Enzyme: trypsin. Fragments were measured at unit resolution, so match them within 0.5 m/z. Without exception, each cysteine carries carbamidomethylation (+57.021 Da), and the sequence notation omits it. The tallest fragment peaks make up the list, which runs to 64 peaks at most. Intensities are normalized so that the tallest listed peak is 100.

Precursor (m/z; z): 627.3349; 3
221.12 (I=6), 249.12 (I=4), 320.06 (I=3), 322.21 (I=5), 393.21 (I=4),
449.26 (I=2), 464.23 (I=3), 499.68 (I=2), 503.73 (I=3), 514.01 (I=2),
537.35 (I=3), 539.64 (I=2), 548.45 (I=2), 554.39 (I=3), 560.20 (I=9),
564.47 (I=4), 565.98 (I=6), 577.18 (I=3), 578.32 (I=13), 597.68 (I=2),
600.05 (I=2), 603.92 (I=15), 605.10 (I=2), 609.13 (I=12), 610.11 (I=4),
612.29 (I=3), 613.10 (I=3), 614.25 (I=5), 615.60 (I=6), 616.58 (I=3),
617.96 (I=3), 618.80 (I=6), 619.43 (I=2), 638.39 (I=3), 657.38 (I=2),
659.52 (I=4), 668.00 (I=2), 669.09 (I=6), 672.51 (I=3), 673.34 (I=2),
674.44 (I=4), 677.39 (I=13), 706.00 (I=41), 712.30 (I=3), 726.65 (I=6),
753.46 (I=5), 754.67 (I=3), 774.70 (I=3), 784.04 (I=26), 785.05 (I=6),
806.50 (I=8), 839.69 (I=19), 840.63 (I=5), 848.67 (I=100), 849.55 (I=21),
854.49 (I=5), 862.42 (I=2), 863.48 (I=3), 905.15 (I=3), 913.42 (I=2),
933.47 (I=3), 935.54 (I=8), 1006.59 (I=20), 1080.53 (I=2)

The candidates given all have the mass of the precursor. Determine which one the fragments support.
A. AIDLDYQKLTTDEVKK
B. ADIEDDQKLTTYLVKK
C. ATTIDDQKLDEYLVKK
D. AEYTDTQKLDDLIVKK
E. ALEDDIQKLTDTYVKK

The answer is E. The matched b and y ions number 6 for A, 6 for B, 4 for C, 4 for D and 18 for E.

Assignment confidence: confident
Peak labels:
514.01: b9++
537.35: y4
548.45: y9++
560.20: y14-H2O+++
564.47: b10++
603.92: y15+++ or y10-NH3++
638.39: y5
657.38: b6
669.09: y11++
672.51: b12++
726.65: y12++
753.46: y6
784.04: y13++
839.69: y14-H2O++
848.67: y14++
854.49: y7
905.15: y15++
913.42: b8